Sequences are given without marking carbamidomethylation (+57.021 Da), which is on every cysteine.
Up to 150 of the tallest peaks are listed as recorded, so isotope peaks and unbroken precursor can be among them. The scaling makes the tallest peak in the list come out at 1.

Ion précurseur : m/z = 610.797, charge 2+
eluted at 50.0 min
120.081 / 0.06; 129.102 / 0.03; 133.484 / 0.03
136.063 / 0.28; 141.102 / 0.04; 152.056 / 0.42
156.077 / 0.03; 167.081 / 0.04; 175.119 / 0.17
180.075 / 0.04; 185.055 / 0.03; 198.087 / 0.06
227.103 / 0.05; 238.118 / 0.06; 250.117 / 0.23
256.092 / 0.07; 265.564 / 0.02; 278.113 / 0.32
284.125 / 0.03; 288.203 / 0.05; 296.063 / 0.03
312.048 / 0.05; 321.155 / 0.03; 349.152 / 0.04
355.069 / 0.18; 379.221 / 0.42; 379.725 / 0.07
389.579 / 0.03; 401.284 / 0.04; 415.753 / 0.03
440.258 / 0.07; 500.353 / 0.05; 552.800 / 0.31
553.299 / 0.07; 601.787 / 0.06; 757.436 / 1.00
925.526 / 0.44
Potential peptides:
1) QS[+79.9663]PAPCVLLR, firm
Mods: phosphorylation on S2
Elemental formula: C49H86N15O17PS
Calculated mass: 1219.5784 Da
Explained intensity: 48%
Bond coverage: 6 of 9
From protein: FH1/FH2 domain-containing protein 1 (FHOD1, Q9Y613)
Location: 497-506
Protein's organism: Homo sapiens
Neutral mass: 1219.579 Da
Termini: one end was not made by the enzyme
Residues whose order the peaks leave open: Q1-S2, P3-A4, P5-C6
Ions assigned:
- 175.12: y1
- 198.09: b2-H3PO4
- 288.20: y2
- 296.06: b2
- 379.22: y6^2
- 379.73: y6^2 isotope
- 401.28: y3
- 500.35: y4
- 601.79: precursor-H2O^2
- 757.44: y6
- 925.53: y8

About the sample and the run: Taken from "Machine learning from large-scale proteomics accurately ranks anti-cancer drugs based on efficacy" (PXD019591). organism=Homo sapiens. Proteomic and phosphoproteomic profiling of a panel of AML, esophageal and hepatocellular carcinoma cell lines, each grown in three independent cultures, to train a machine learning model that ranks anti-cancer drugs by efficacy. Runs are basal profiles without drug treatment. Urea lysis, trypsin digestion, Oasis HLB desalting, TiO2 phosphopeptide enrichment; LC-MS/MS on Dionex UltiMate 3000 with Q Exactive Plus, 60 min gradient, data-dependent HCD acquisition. Sample details: material: cancer cell line. Enzyme: trypsin. Spectra were acquired on Q Exactive Plus.